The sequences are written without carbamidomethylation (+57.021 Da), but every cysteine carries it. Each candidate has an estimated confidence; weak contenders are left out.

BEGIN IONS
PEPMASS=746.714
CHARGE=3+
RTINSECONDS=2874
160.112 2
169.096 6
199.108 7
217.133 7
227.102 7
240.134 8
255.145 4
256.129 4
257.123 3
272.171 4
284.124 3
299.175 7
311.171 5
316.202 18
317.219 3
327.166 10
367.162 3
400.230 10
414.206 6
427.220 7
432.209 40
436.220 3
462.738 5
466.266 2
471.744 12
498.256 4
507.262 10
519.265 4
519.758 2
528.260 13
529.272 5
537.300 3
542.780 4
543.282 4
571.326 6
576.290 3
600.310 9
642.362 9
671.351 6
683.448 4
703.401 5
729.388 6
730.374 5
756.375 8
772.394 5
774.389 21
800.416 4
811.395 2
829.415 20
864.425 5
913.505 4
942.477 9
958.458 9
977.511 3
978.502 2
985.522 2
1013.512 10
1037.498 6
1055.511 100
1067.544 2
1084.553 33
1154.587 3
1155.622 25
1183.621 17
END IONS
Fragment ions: 272.171 is y2, 400.230 is y4, 529.272 is y5, 600.310 is y6, 671.351 is y7, 772.394 is y8, 829.415 is y9, 958.458 is y10, 1055.511 is y11, 528.260 is y11^2, 1154.587 is y12, 519.265 is b4, 576.290 is b5, 774.389 is b7, 436.220 is b8^2, 942.477 is b9, 471.744 is b9^2, 1013.512 is b10, 507.262 is b10^2, 1084.553 is b11, 542.780 is b11^2, 1183.621 is b12, 255.145 is y2-NH3, 1037.498 is y11-H2O, 756.375 is b7-H2O, 427.220 is b8-H2O^2, 462.738 is b9-H2O^2, 498.256 is b10-H2O^2, 985.522 is a10, 1155.622 is a12, 169.096 is internal PA, 199.108 is internal PT, 227.102 is internal PE, 240.134 is internal PAA, 256.129 is internal GPT, 284.124 is internal PEG, 311.171 is internal PAAA, 543.282 is b11^2+i
Hits:
#1 RFSQGPTPAAAVPEGTAAEGAPR (prob. 0.99)
Monoisotopic mass: 2237.1189 Da
Explained intensity: 72%
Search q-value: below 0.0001
Precursor neutral mass: 2237.120 Da

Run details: This one is from Homo sapiens. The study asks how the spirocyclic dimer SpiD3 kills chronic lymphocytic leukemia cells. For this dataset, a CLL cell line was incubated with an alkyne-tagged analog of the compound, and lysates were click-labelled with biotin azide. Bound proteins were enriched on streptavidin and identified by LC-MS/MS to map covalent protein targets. Recorded for this sample: strain: OSU-CLL; material: cells; treatment: alkyne-tagged analog 19; time: 2 h; extract: click-chemistry biotin azide streptavidin pull-down, tryptic digest. Proteins were digested with trypsin. Mass spectrometer: Orbitrap Fusion Lumos. Fragmentation method: HCD.